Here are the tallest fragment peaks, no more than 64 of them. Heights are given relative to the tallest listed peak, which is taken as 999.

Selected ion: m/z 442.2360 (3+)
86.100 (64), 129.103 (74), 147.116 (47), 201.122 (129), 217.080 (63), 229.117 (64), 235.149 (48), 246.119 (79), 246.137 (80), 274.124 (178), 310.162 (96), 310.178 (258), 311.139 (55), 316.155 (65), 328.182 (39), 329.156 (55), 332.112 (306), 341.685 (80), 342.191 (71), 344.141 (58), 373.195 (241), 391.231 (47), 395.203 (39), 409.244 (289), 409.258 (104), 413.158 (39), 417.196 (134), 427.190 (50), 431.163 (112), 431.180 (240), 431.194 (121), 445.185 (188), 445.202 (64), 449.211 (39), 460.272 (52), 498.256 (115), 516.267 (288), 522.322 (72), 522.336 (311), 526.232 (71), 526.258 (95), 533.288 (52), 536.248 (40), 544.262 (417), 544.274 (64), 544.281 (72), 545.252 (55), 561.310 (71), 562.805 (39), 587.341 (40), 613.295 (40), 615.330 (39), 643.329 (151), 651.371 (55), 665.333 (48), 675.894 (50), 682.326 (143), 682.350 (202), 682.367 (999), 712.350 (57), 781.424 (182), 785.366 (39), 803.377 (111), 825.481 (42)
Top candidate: VTDDLVC[Carbamidomethyl]LVYK [fairly confident]
Modified residues: carbamidomethylation on C7 | Molecular formula: C59H97N13O19S | Theoretical neutral mass: 1323.6744 Da | Share of listed intensity explained: 48% | Source protein: Signal recognition particle 9 kDa protein (SRP9, P49458) | Protein positions: 42-52 | Protein's organism: Homo sapiens | Residues whose order the peaks leave open: V1-T2, Y10-K11
Peak annotations: 682.37 [y5+] | 544.26 [b5+] | 332.11 [int TDD] | 409.24 [y3+] | 516.27 [a5+] | 310.18 [y2+] | 431.18 [b4+] | 781.42 [y6+] | 643.33 [b6+] | 201.12 [b2+] | 526.26 [b5-H2O+] | 341.69 [y5++] | 129.10 [y1-H2O+] | 522.32 [y4+] | 316.16 [b3+] | 665.33 [y5-NH3+]

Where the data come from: Species: Homo sapiens. Sample conditions: material: induced pluripotent stem cells; strain: 32R1-P32. The proteins were cleaved with trypsin. The data come from TripleTOF 5600.